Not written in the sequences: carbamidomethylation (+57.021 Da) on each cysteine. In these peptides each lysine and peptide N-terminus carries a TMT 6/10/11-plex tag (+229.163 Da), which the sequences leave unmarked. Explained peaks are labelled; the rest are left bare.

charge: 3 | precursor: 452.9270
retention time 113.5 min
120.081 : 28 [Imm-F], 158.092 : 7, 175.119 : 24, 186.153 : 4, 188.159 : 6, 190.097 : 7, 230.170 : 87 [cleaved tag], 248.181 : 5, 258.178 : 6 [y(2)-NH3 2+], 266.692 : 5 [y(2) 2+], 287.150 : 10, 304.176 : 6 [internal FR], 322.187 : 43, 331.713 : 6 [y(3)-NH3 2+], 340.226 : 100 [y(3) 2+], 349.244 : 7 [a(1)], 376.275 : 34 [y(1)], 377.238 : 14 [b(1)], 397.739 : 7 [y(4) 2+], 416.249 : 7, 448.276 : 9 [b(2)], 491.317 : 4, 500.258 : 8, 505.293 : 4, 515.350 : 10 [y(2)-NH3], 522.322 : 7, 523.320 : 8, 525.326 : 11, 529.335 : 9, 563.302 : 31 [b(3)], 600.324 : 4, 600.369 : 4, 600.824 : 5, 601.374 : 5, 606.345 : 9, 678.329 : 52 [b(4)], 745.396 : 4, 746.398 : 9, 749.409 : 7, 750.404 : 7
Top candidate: FADDFRK
P(correct): 0.99
Chemical formula: C57[13C]8H99N13[15N]2O16
Calculated mass: 1355.7603 Da
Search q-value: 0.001
Protein: E3 ubiquitin-protein ligase DTX3L (DTX3L, Q8TDB6)
Location: 470-476
Order not fixed by the main ion series: none

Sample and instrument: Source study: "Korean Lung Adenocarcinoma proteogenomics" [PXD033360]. Source organism: Homo sapiens. Conditions of this sample: material: lung tissue; clinical group: never-smoker lung adenocarcinoma without EGFR or ALK alteration; extract: tryptic peptides, high-pH reversed-phase fraction, global proteome; fraction: 5. Protein digestion was performed with trypsin. Instrument and fragmentation method: Q Exactive, HCD.